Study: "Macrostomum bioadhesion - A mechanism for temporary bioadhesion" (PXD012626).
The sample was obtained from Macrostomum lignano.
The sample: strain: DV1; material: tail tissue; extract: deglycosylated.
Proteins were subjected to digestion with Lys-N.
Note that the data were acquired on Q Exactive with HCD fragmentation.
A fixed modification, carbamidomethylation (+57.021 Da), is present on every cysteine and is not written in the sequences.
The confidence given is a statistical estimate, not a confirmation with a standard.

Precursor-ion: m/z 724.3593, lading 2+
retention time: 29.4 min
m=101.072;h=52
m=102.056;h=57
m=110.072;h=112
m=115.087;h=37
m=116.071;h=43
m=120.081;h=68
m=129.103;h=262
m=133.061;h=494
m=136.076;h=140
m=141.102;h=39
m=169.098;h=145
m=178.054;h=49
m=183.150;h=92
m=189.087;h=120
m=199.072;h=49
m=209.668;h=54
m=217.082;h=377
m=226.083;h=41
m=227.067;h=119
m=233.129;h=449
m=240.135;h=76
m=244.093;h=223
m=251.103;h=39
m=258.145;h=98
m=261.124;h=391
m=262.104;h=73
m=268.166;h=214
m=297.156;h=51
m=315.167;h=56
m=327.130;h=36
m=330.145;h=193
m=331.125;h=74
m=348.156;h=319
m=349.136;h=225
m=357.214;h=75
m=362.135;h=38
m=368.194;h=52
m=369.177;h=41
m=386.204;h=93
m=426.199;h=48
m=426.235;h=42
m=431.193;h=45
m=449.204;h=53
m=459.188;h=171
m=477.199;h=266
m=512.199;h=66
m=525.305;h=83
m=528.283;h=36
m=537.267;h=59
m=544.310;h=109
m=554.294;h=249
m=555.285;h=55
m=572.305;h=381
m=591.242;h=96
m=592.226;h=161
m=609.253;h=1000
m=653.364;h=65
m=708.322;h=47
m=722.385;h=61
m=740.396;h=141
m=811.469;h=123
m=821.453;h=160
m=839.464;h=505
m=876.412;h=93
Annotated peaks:
y5	609.253
b8	839.464
y1	133.061
PY-CO internal	233.129
PY internal	261.124
b5	572.305
SE internal	217.082
PYS internal	348.156
PYSE internal	477.199
b5-H2O	554.294
y3	349.136
y2-H2O	244.093
VPA internal	268.166
PYS-H2O internal	330.145
y5-NH3	592.226
b8-H2O	821.453
PA internal	169.098
b7	740.396
imm. Y	136.076
a8	811.469
SE-CO internal	189.087
a5	544.310
b2	258.145
y5-H2O	591.242
y8	876.412
b3	386.204
b2-H2O	240.135
y3-H2O	331.125
y2	262.104
y4	512.199
b7-H2O	722.385
imm. E	102.056
QSV internal	315.167
b3-H2O	368.194
imm. Q	101.072
QSV-H2O internal	297.156
SE-H2O internal	199.072
y6	708.322
b3-NH3	369.177
YS internal	251.103
PA-CO internal	141.102
PAVPY internal	528.283
Best candidate: KEQSVPAVPYSEN
Probability: 99%
Mass error: +3.4 ppm | Intensity explained: 82% | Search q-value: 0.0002